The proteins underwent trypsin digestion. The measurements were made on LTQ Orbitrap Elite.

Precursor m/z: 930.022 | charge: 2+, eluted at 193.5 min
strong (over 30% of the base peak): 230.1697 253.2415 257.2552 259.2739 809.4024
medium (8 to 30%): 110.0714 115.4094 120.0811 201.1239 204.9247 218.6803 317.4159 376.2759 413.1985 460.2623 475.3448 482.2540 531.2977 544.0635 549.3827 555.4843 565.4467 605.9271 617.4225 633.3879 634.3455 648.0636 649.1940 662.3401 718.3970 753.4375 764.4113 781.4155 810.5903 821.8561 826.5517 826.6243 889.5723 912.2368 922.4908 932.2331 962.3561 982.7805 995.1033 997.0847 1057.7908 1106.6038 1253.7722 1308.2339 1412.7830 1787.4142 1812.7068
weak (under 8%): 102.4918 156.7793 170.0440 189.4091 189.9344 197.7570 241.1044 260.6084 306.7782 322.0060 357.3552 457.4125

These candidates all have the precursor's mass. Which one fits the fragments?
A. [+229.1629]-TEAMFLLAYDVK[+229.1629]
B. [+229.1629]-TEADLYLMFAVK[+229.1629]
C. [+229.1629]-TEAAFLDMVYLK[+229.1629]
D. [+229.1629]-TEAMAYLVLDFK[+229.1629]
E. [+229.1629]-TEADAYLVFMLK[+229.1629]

The peptide is [+229.1629]-TEAMFLLAYDVK[+229.1629] (A). Looking at matched b and y ions, we get 9 for A, 4 for B, 3 for C, 4 for D and 3 for E.

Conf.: 99%
Fragment annotation:
120.08  imm(F)
230.17  intact tag
376.28  y1
460.26  b2
475.34  y2
531.30  b3
634.35  a4
662.34  b4
753.44  y4
781.42  a5
809.40  b5
922.49  b6
1106.60  b8